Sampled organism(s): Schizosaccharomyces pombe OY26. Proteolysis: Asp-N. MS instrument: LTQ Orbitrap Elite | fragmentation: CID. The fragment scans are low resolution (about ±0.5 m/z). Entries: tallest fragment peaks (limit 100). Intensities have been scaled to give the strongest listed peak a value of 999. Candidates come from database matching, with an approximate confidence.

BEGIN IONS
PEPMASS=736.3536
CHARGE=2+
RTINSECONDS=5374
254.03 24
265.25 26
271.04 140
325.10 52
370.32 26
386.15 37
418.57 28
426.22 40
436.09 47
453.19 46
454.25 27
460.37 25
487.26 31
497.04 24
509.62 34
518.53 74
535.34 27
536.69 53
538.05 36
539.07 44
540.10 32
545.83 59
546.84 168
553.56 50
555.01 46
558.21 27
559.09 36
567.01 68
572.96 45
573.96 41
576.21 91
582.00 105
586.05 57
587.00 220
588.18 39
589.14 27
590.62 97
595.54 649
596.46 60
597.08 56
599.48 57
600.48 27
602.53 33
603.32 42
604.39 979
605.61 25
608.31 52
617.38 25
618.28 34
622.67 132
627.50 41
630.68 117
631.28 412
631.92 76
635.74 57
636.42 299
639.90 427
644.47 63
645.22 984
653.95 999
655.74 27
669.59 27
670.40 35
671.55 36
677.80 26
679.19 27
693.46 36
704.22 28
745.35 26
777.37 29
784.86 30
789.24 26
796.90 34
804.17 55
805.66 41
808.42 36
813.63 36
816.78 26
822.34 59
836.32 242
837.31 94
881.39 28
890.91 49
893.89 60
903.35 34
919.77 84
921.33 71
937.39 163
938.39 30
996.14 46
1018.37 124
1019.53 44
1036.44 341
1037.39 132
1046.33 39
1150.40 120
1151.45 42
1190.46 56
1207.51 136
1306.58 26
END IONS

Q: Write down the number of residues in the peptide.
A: Residue count: 13.

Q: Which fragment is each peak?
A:
- y2 +VF, 265.25
- y4 +NG, 436.09
- y6 +TV, 636.42
- y11^2+, 630.68
- b4, 426.22
- b7 +HC(+57.02)I, 836.32
- b8 +T, 937.39
- b9 +V, 1036.44
- b10 +N, 1150.40
- b10^2+, 576.21
- b11 +G, 1207.51
- b11^2+, 604.39
- b12 +V, 1306.58
- b12^2+, 653.95
- y6-H2O, 618.28
- b9-H2O, 1018.37
- b11-NH3, 1190.46
- b7 isotope, 837.31
- b8 isotope, 938.39
- b9-H2O isotope, 1019.53
- b9 isotope, 1037.39
- b10 isotope, 1151.45

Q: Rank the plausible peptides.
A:
- DPNVHC(+57.02)ITVNGVF | secure, 99%

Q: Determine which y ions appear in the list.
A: y2, y4, y6 and y11.

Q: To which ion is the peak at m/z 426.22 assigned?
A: It is b4 at m/z 426.22: the first 4 residues (DPNV), charge 1+.